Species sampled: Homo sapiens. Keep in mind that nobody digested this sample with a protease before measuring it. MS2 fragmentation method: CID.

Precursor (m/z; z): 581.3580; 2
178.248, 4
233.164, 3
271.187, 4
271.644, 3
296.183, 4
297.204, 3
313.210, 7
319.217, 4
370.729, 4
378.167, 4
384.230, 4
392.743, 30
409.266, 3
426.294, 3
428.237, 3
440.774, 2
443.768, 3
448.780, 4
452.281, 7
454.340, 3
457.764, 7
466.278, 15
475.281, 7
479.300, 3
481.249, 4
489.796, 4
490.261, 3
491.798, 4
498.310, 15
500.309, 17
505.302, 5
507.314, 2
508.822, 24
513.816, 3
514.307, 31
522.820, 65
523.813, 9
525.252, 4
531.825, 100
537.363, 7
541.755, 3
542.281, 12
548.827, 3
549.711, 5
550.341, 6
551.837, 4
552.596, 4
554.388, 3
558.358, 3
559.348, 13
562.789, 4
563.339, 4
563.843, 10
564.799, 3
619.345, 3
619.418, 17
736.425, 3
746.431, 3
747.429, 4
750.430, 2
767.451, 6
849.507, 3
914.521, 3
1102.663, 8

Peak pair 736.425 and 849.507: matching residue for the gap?
Spacing 113.082 -> leucine or isoleucine (L/I), residue mass 113.084.

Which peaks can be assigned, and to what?
m/z 736.425: y6
m/z 849.507: y7
m/z 313.210: b2
m/z 426.294: b3
m/z 554.388: b4
m/z 392.743: b6^2
m/z 466.278: b7^2
m/z 522.820: b8^2
m/z 296.183: b2-NH3
m/z 409.266: b3-NH3
m/z 537.363: b4-NH3
m/z 319.217: b5-H2O^2
m/z 767.451: b6-NH3
m/z 384.230: b6-NH3^2
m/z 914.521: b7-NH3
m/z 457.764: b7-NH3^2
m/z 513.816: b8-H2O^2
m/z 514.307: b8-NH3^2
m/z 378.167: internal TEF

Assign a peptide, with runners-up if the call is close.
- RRIKTEFLV, firm

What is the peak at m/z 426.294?
It is b3 at m/z 426.294: the first 3 residues (RRI), charge 1+.

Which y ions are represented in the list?
y6 and y7.

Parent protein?
Fidgetin-like protein 1 (FIGNL1, Q6PIW4), residues 518 to 526; number of other genes with the same peptide: 2.

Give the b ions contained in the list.
b2, b3, b4, b6, b7 and b8.